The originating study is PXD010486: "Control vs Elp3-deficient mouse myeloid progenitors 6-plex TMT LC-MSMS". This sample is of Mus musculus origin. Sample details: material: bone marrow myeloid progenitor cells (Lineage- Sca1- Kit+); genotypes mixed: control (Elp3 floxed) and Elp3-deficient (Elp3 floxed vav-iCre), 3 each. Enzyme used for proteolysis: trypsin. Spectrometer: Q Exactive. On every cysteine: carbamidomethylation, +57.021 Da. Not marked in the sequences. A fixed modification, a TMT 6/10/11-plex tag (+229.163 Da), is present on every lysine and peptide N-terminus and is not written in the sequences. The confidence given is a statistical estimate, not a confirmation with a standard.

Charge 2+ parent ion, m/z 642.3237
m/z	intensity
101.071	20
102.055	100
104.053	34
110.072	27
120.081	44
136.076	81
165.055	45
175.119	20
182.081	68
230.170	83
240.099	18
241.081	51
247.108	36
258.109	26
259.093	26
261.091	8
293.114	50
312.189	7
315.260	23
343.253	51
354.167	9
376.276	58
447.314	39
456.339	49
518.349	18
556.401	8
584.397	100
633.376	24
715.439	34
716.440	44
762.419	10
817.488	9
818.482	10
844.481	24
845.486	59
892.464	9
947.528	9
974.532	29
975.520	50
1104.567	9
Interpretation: ILQMEEEY 99%
Chemical formula: C54[13C]4H91N10[15N]O19S
Monoisotopic mass: 1282.6318 Da
Error: +0.8 ppm
Share of listed intensity explained: 51%
Bonds covered: 6 of 7
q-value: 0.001
Precursor neutral mass: 1282.633 Da
Specificity: one end was not made by the enzyme
Annotated peaks:
101.071	immonium Q
102.055	immonium E
104.053	immonium M
136.076	immonium Y
182.081	y1
230.170	cleaved tag
293.114	y2-H2O
315.260	a1
343.253	b1
456.339	b2
556.401	a3
584.397	b3
715.439	b4
844.481	b5